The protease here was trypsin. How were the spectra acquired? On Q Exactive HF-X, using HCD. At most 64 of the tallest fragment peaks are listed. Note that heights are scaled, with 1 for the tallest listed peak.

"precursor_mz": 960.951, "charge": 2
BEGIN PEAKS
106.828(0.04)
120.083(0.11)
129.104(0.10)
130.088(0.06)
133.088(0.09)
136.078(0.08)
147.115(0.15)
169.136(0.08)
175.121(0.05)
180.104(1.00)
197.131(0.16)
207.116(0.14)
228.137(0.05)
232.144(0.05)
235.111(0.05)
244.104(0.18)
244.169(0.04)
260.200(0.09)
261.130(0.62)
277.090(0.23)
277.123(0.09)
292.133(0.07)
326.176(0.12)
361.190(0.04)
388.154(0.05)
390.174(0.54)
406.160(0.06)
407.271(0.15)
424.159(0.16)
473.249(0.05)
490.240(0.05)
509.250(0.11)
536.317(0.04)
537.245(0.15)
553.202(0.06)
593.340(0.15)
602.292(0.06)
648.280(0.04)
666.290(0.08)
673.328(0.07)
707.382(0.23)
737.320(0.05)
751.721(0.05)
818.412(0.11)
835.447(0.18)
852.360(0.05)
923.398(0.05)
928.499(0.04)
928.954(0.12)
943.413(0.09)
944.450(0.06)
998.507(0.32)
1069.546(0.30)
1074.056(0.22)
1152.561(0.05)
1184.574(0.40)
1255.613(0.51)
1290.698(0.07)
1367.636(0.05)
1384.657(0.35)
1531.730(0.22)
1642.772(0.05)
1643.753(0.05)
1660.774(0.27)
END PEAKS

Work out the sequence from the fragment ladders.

A precursor at m/z 960.951 with charge 2+ means a neutral mass of 1919.887 Da.

y series, C-terminal residue first, counted from water plus a proton (19.018):
y1 147.115: +128.097 = K
y2 260.200: +113.085 = L/I
y3 407.271: +147.071 = F
y4 536.317: +129.046 = E
y5 593.340: +57.023 = G
y6 707.382: +114.042 = N
y7 835.447: +128.065 = Q
y8 998.507: +163.060 = Y
y9 1069.546: +71.039 = A
y10 1184.574: +115.028 = D
y11 1255.613: +71.039 = A
y12 1384.657: +129.044 = E
y13 1531.730: +147.073 = F
y14 1660.774: +129.044 = E
MH+ - last y ion: 260.12 = a gap that fits L/I + M(+15.99), or P + Y (order open)

Take a proton (1.007) as the start and read the b series from the N-terminus:
b2 261.130: +260.123 = a gap that fits L/I + M(+15.99), or P + Y (order open)
b3 390.174: +129.044 = E
b4 537.245: +147.071 = F
b5 666.290: +129.045 = E
b(n) 852.360: +186.070 = a gap that fits W, or A + D, or E + G (order open)
b(n) 923.398: +71.038 = A

Reading, N- to C-terminus: <gap 260.123>EFEADAYQNGEFLK (unresolved stretches are given as masses). Mass does not tell L from I, so L stands for either.

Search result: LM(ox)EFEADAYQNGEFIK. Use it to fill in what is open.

260.123: LM(ox), 260.119 by calculation
Total: 1919.861 Da calculated, 1919.887 Da from the precursor.

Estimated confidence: 99%
Peak identities:
imm. F 120.083
y1-H2O 129.104
y1-NH3 130.088
imm. Y 136.078
y1 147.115
b2-CH4SO 197.131
internal-AY-CO 207.116
internal-AY 235.111
y2 260.200
b2 261.130
internal-M(ox)E 277.090
internal-EF 277.123
internal-YQ 292.133
b3-CH4SO 326.176
b3 390.174
y3 407.271
internal-M(ox)EF 424.159
b4-CH4SO 473.249
a4 509.250
y4 536.317
b4 537.245
internal-M(ox)EFE 553.202
y5 593.340
b5-CH4SO 602.292
b5-H2O 648.280
b5 666.290
b6-CH4SO 673.328
y6 707.382
y7-NH3 818.412
y7 835.447
b7 852.360
b8 923.398
precursor-CH4SO^2 928.954
y8 998.507
y9 1069.546
y10 1184.574
y11 1255.613
y12-NH3 1367.636
y12 1384.657
y13 1531.730
y14-H2O 1642.772
y14-NH3 1643.753
y14 1660.774